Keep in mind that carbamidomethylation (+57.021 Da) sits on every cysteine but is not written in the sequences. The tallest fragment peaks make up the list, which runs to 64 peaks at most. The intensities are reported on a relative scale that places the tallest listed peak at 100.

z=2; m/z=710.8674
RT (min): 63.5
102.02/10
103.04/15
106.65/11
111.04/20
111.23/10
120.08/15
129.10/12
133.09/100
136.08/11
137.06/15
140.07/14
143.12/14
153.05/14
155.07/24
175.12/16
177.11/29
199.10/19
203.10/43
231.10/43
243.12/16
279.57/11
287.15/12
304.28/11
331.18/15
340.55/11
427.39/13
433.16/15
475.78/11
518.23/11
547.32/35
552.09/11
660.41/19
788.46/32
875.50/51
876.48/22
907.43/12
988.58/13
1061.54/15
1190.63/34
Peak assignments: 175.12 is y1; 203.10 is a2; 231.10 is b2; 433.16 is b4; 547.32 is y5; 660.41 is y6; 788.46 is y7; 875.50 is y8; 988.58 is y9; 1190.63 is y11
Call: TESDLSQLTASIR [almost certain, 99%]
Theoretical neutral mass: 1419.7205 Da
Error: -0.2 ppm
Intensity explained: 37%
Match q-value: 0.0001
From protein: Filamin-C (FLNC, Q14315)
Organism: Homo sapiens

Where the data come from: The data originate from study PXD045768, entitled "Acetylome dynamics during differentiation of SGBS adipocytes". Sample: Homo sapiens. Experimental condition: strain: SGBS; material: differentiating adipocytes (cells); treatment: adipogenic differentiation; extract: acetyl-lysine immunoaffinity enriched peptides. Proteins were cut into peptides with trypsin. Spectrometer: Q Exactive HF.